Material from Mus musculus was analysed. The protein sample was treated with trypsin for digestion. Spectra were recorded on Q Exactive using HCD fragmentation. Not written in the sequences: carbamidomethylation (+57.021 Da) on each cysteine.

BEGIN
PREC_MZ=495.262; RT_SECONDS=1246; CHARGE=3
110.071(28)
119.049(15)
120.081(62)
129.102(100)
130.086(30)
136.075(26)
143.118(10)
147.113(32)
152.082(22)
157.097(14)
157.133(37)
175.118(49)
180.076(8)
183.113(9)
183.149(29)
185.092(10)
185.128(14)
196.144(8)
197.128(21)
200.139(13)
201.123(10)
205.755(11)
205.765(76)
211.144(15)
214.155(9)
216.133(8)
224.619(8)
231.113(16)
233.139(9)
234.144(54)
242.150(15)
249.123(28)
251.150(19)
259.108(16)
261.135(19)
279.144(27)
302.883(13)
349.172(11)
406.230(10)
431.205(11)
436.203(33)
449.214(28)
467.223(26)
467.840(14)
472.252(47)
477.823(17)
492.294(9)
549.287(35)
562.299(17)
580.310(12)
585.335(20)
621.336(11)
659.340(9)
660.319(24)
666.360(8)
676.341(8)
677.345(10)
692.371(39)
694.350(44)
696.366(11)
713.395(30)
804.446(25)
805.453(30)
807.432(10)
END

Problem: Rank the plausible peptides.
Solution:
1. [+42.0106]-HVSTLNIQLSDSK, probable, 90%

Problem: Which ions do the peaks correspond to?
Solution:
H immonium	110.071
y1-H2O	129.102
y1-NH3	130.086
y1	147.113
a1	152.082
b1	180.076
y2-H2O	216.133
y2	234.144
a2	251.150
b2-H2O	261.135
b2	279.144
y3	349.172
y4	436.203
b4-H2O	449.214
b4	467.223
y5	549.287
b5-H2O	562.299
b5	580.310
y6-H2O	659.340
y6-NH3	660.319
a6	666.360
b6-H2O	676.341
y6	677.345
b6	694.350
b7	807.432

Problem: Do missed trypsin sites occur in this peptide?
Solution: Missed cleavages: none.

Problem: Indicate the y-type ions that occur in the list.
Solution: y1, y2, y3, y4, y5 and y6.

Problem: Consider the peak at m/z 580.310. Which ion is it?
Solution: That peak, m/z 580.310, is b5: the first 5 residues (HVSTL), charge 1+.

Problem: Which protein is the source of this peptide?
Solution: Myosin-11 (Myh11, O08638), residues 1365 to 1377.